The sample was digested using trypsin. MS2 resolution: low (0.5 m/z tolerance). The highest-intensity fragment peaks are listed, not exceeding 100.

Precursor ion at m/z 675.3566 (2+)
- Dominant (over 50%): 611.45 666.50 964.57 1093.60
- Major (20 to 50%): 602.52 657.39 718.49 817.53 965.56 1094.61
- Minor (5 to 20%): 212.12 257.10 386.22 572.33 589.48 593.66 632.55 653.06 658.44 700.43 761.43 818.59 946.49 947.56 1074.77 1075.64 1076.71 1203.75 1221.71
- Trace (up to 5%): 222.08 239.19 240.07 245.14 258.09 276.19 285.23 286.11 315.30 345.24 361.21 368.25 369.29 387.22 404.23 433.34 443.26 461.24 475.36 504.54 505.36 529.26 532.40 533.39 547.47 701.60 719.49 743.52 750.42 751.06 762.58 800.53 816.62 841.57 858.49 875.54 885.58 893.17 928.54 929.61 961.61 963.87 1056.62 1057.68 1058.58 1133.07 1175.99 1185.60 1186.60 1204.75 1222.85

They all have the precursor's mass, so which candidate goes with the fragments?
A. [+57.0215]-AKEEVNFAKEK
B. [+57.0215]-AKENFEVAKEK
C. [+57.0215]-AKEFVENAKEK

Result: C, [+57.0215]-AKEFVENAKEK. Matching the b and y ions to the spectrum gives 16 for A, 15 for B and 21 for C.

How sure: 0.85
Peak labels: 276.19 y2, 404.23 y3, 475.36 y4, 589.48 y5, 718.49 y6, 817.53 y7, 964.57 y8, 1093.60 y9, 547.47 y9++, 1221.71 y10, 611.45 y10++, 257.10 b2, 386.22 b3, 533.39 b4, 632.55 b5, 761.43 b6, 875.54 b7, 946.49 b8, 1074.77 b9, 572.33 y5-NH3, 700.43 y6-H2O, 800.53 y7-NH3, 239.19 b2-H2O, 368.25 b3-H2O, 743.52 b6-H2O, 858.49 b7-NH3, 928.54 b8-H2O, 1056.62 b9-H2O, 1185.60 b10-H2O, 602.52 b10++ or y10-H2O++, 666.50 precursor-H2O++, 719.49 y6 isotope, 762.58 b6 isotope, 818.59 y7 isotope, 965.56 y8 isotope, 1094.61 y9 isotope, 1222.85 y10 isotope